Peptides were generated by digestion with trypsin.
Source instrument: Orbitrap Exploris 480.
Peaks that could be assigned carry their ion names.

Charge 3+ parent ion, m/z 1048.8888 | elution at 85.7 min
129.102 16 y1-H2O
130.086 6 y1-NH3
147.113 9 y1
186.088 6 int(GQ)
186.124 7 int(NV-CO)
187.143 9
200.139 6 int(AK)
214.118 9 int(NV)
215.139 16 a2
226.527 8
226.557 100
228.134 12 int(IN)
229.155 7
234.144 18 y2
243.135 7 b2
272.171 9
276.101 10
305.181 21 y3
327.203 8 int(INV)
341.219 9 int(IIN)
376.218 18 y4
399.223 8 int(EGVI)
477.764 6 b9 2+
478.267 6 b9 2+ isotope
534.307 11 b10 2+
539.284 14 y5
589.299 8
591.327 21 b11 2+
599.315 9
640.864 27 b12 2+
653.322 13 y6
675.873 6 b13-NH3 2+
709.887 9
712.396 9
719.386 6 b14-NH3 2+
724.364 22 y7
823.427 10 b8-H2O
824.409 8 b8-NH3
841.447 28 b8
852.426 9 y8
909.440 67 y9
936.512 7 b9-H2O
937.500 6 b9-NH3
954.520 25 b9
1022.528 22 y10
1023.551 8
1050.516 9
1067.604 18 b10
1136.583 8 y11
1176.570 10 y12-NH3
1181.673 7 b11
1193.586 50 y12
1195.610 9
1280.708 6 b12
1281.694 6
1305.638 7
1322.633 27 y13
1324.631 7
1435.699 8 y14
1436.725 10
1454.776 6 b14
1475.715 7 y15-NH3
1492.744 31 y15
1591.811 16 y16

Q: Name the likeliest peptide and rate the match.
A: {"EIAKNEGVIINVSSVVGLEGNIGQANYAASK": "near certain"}

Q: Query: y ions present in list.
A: y1, y2, y3, y4, y5, y6, y7, y8, y9, y10, y11, y12, y13, y14, y15 and y16.